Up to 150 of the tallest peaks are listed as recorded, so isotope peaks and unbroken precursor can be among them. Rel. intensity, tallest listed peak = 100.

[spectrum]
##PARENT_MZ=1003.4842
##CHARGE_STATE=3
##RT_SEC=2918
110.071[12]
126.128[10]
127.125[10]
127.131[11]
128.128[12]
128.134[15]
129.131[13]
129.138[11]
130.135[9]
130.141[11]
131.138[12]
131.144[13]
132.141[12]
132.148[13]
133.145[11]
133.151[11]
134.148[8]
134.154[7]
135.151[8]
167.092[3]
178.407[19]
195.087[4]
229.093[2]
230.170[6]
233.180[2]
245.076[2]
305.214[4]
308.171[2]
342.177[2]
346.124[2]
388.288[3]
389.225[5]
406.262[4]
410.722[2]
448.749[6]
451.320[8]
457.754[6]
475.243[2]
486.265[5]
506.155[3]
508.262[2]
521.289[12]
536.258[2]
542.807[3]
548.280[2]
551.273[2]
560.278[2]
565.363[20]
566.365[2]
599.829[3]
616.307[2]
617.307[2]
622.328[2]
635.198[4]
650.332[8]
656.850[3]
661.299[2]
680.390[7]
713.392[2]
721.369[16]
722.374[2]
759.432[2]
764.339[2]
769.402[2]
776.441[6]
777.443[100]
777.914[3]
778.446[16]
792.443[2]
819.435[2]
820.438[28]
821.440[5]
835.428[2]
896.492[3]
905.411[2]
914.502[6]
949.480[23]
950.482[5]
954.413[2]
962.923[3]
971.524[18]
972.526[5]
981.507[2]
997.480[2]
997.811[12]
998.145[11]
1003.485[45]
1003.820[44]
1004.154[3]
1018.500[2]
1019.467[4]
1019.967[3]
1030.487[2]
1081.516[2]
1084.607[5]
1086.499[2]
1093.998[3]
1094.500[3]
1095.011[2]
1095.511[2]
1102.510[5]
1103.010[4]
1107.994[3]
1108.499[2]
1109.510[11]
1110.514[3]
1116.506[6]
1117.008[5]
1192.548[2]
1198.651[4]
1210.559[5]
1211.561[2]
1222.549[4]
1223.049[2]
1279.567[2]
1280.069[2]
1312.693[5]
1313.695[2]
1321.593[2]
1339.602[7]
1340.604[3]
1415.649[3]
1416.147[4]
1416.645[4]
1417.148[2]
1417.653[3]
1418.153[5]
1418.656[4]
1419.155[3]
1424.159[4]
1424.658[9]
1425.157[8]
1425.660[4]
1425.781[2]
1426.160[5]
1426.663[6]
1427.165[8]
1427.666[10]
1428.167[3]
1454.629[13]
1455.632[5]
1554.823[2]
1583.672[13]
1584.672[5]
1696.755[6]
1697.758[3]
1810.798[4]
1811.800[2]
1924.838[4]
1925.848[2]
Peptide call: (tmtpro)-TDEAVEC(cam)TEDELNNLGHPDNK(tmtpro), 0.99
Elemental formula: C112[13C]14H200N30[15N]4O48S | Mass error: -0.6 ppm | Intensity explained: 81% | Cleavages seen: 20 of 20 | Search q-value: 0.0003 | Protein: Mucosa-associated lymphoid tissue lymphoma translocation protein 1 (MALT1, Q9UDY8) | Species: Homo sapiens | Neutral mass: 3007.431 Da | Order not fixed by the main ion series: none
Peak annotations: 110.07 (imm H) | 126.13 (reporter) | 127.13 (reporter) | 127.13 (reporter) | 128.13 (reporter) | 128.13 (reporter) | 129.13 (reporter) | 129.14 (reporter) | 130.14 (reporter) | 130.14 (reporter) | 131.14 (reporter) | 131.14 (reporter) | 132.14 (reporter) | 132.15 (reporter) | 133.15 (reporter) | 133.15 (reporter) | 134.15 (reporter) | 134.15 (reporter) | 135.15 (reporter) | 167.09 (int GH-CO) | 195.09 (int GH) | 229.09 (int NN) | 245.08 (int DE) | 305.21 (tag ion) | 308.17 (int LGH) | 342.18 (int LNN) | 346.12 (int TED) | 389.23 (y4++) | 406.26 (b1) | 448.75 (y5-H2O++) | 451.32 (y1) | 457.75 (y5++) | 486.27 (y6++) | 506.16 (int C(cam)TED) | 521.29 (b2) | 542.81 (y7++) | 565.36 (y2) | 566.37 (y2 isotope) | 599.83 (y8++) | 650.33 (b3) | 656.85 (y9++) | 680.39 (y3) | 713.39 (y10++) | 721.37 (b4) | 722.37 (b4 isotope) | 759.43 (y4-H2O) | 769.40 (y11-NH3++) | 777.44 (y4) | 777.91 (y11++) | 778.45 (y4 isotope) | 792.44 (a5) | 820.44 (b5) | 821.44 (b5 isotope) | 835.43 (y12++) | 896.49 (y5-H2O) | 914.50 (y5) | 949.48 (b6) | 950.48 (b6 isotope) | 971.52 (y6) | 972.53 (y6 isotope) | 997.48 (precursor-H2O+++) | 997.81 (precursor-NH3+++) | 998.15 (precursor-NH3+++ isotope) | 1003.49 (precursor+++) | 1003.82 (precursor+++ isotope) | 1004.15 (precursor+++ 2nd isotope) | 1030.49 (y15++) | 1081.52 (a7) | 1084.61 (y7) | 1086.50 (y16-NH3++) | 1107.99 (b17-NH3++) | 1108.50 (b17-NH3++ isotope) | 1109.51 (b7) | 1110.51 (b7 isotope) | 1116.51 (b17++) | 1117.01 (b17++ isotope) | 1192.55 (b8-H2O) | 1198.65 (y8) | 1210.56 (b8) | 1211.56 (b8 isotope) | 1222.55 (b19++) | 1223.05 (b19++ isotope) | 1279.57 (b20++) | 1280.07 (b20++ isotope) | 1312.69 (y9) | 1313.70 (y9 isotope) | 1321.59 (b9-H2O) | 1339.60 (b9) | 1340.60 (b9 isotope) | 1425.78 (y10) | 1454.63 (b10) | 1455.63 (b10 isotope) | 1554.82 (y11) | 1583.67 (b11) | 1584.67 (b11 isotope) | 1696.76 (b12) | 1697.76 (b12 isotope) | 1810.80 (b13) | 1811.80 (b13 isotope) | 1924.84 (b14) | 1925.85 (b14 isotope)

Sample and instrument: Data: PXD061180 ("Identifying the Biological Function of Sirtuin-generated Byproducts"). Species: Homo sapiens. The study asks whether O-acetyl-ADP-ribose, a byproduct of sirtuin deacetylation, and related metabolites bind proteins. HCT116 cell lysates were treated with water or each metabolite, heated over a temperature gradient, and the soluble proteome was quantified in one TMTpro multiplex using a proteome integral solubility (PISA) assay. The runs are basic reversed-phase fractions of that single multiplex. Recorded for this sample: strain: HCT116; material: cell lysate; extract: soluble fraction after 48-58 °C heat gradient; multiplexed treatments: water control, O-acetyl-ADP-ribose, ADP-ribose, nicotinamide, NAD, AMP (1 mM each). Enzyme: trypsin. How were the spectra acquired? On Orbitrap Fusion Lumos, using HCD.